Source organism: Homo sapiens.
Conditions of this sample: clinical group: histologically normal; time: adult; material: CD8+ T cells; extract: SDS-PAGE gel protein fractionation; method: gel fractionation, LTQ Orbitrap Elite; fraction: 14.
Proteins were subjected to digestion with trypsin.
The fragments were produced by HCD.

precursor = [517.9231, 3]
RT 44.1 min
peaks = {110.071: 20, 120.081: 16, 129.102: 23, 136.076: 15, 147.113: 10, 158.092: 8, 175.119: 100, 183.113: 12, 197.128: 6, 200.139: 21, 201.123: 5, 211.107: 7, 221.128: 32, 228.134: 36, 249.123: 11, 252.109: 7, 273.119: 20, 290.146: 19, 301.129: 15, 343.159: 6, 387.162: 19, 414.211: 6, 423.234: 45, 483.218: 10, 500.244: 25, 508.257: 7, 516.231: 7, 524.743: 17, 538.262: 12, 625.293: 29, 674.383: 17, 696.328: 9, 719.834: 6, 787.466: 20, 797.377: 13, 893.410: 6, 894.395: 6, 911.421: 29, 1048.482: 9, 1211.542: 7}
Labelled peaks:
m/z 110.071: imm. H
m/z 120.081: imm. F
m/z 136.076: imm. Y
m/z 158.092: y1-NH3
m/z 175.119: y1
m/z 200.139: a2
m/z 211.107: b2-NH3
m/z 221.128: internal TF-CO
m/z 228.134: b2
m/z 249.123: internal TF
m/z 252.109: internal HN
m/z 301.129: internal YH
m/z 414.211: internal IYH
m/z 423.234: y3
m/z 516.231: y9-NH3^2
m/z 524.743: y9^2
m/z 538.262: y4
m/z 625.293: y5
m/z 696.328: y6
m/z 719.834: y12^2
m/z 797.377: y7
m/z 893.410: y8-H2O
m/z 894.395: y8-NH3
m/z 911.421: y8
m/z 1048.482: y9
m/z 1211.542: y10
What it could be:
- INIYHNTASN[Deamidated]TFR (prob. 99%)
Explained intensity: 71%
Residues whose order the peaks leave open: T11-F12